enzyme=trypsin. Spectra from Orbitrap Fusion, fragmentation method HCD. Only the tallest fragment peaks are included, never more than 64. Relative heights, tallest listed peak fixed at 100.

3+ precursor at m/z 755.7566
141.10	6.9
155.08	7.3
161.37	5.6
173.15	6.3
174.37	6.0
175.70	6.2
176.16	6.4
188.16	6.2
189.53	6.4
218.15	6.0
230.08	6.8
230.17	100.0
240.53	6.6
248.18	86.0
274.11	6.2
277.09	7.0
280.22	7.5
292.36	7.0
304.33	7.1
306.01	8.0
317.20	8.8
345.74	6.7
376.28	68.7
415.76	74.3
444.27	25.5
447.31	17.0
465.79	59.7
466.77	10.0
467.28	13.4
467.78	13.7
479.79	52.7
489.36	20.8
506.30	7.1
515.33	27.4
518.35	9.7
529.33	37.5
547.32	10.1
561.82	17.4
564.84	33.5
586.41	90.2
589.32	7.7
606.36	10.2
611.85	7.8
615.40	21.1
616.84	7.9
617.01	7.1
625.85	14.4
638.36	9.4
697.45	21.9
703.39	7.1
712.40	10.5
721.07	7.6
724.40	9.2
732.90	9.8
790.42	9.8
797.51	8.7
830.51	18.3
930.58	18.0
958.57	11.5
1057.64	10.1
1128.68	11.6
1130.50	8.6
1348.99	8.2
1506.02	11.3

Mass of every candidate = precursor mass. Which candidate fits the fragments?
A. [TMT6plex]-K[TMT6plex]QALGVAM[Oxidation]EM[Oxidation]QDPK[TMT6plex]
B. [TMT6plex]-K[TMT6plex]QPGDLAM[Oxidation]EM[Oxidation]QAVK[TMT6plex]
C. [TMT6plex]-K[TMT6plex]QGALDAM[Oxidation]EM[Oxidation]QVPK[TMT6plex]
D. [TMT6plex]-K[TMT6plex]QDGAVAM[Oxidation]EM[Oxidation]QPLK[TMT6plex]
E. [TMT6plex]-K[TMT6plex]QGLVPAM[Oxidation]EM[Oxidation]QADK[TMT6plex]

Best fit: D
Ion types: b and y; matched: 1 for A, 1 for B, 1 for C, 13 for D and 1 for E.

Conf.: 99%
Peak labels: cleaved tag 230.17, internal-M[Oxidation]E 277.09, y1 376.28, b3^2 415.76, b4^2 444.27, b5^2 479.79, y2 489.36, b6^2 529.33, b7^2 564.84, y3 586.41, b8^2 638.36, y4-17 697.45, y5-64 797.51, b3 830.51, a5 930.58, b5 958.57, b6 1057.64, b7 1128.68